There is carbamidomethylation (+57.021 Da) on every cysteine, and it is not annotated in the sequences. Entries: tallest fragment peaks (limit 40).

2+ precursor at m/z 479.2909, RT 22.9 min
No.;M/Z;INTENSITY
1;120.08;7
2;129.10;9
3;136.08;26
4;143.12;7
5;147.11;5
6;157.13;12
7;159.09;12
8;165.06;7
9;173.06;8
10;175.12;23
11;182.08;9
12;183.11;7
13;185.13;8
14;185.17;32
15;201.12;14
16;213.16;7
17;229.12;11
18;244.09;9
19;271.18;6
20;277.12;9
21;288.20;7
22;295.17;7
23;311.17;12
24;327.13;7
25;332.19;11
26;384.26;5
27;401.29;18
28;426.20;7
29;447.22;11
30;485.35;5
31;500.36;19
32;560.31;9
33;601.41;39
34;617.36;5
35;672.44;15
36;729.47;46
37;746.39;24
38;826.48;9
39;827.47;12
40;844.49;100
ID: LN[Deamidated]GATVLLR
Assignment confidence: firm
Precursor mass error: +1.8 ppm
Backbone bonds with an ion: 8 of 8
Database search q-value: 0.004
Precursor neutral mass: 956.567 Da
Residues the ladder does not order: none
Fragment ions:
y1: 175.12
y2: 288.20
y3: 401.29
y4: 500.36
y5: 601.41
y6: 672.44
y7: 729.47
y8: 844.49
b2: 229.12
y2-NH3: 271.18
y3-NH3: 384.26
y8-H2O: 826.48
y8-NH3: 827.47
a2: 201.12
internal N[Deamidated]G: 173.06
internal VL-CO: 185.17
internal VL: 213.16
internal N[Deamidated]GA: 244.09

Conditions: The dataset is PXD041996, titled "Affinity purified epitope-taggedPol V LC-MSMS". The sample under study is from Arabidopsis thaliana. RNA polymerase V was affinity purified from an Arabidopsis thaliana T87 cell line stably expressing FLAG-tagged NRPE1 and analysed by LC-MS/MS to confirm its subunit composition, supporting a cryo-EM structure of the Pol V elongation complex bound to KTF1. A single run was acquired. Sample details: strain: T87 cell line; material: cultured cells; genotype: stably expressing 3xFLAG-10xHis-NRPE1 and GFP; extract: anti-FLAG affinity purified Pol V complex; medium: JPL3 medium. For digestion, trypsin was used. Fragmentation by HCD; spectra measured on Q Exactive.